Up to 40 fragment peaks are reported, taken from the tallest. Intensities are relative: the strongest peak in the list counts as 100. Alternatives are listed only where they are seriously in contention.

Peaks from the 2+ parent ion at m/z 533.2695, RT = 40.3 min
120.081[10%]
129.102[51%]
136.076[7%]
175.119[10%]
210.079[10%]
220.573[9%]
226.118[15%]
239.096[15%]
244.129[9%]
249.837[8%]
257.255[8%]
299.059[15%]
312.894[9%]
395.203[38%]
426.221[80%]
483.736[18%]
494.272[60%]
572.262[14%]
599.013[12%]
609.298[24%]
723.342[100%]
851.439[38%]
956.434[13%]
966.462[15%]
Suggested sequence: VDKNDVGYR, 99%
Mods: none | Theoretical neutral mass: 1064.5251 Da | Precursor error: -0.6 ppm | Matched intensity: 70% | Backbone bonds with an ion: 7 of 8 | Protein: Histone PARylation factor 1 (HPF1, Q9NWY4) | Location: 231-239 | Organism: Homo sapiens | Neutral mass: 1064.524 Da
Annotated peaks:
- 136.076: Y immonium
- 175.119: y1
- 244.129: DK internal
- 395.203: y3
- 426.221: y7 2+
- 483.736: y8 2+
- 494.272: y4
- 572.262: b5
- 609.298: y5
- 723.342: y6
- 851.439: y7
- 966.462: y8

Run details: The sample is from Homo sapiens. Peptides were fragmented with HCD.